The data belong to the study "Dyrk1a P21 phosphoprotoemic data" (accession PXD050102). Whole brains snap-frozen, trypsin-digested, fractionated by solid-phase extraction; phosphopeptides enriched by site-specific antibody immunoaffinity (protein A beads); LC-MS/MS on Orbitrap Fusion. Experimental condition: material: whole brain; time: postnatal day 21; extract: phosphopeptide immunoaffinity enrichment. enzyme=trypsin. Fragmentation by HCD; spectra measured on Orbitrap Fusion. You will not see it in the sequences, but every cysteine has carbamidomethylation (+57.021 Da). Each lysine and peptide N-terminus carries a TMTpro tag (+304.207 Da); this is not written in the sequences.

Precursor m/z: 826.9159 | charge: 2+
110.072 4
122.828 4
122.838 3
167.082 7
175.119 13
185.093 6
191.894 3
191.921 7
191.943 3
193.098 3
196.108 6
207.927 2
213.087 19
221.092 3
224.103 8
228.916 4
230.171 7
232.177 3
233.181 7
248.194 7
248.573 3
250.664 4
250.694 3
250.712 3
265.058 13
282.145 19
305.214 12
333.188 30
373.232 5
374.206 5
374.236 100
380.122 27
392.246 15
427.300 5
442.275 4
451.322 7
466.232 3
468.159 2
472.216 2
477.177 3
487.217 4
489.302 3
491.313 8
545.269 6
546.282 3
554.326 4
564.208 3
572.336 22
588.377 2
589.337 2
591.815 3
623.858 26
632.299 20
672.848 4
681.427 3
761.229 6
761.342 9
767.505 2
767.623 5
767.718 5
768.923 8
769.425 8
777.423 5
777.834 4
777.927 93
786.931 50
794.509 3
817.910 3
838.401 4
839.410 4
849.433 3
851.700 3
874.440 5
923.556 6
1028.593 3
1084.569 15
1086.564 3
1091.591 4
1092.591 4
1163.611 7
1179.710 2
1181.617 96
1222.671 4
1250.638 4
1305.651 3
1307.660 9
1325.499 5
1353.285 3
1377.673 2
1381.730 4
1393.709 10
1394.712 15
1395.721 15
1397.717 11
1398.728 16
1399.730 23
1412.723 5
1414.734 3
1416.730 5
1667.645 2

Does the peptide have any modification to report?
Yes, it has phosphorylation on S1.

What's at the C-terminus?
R (arginine).

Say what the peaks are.
175.119  y1
333.188  y3
545.269  y5
632.299  y6
761.342  y7
1084.569  y10
1181.617  y11
472.216  b1
1163.611  y11-H2O
681.427  b4-H3PO4
794.509  b5-H3PO4
923.556  b6-H3PO4
1222.671  b9-H3PO4
777.927  parent-H3PO4^2+
817.910  parent-H2O^2+
305.214  whole tag

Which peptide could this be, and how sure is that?
S[Phospho]PPLLESPDASR
Posterior probability: 0.99
Other contenders: nothing close

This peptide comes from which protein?
Sorting nexin-17 (Snx17, Q8BVL3), residues 415 to 426.

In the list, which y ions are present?
y1, y3, y5, y6, y7, y10 and y11.

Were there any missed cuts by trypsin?
It has none.

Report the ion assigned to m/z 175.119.
What appears at m/z 175.119 is y1, namely the last residue (R), charge 1+.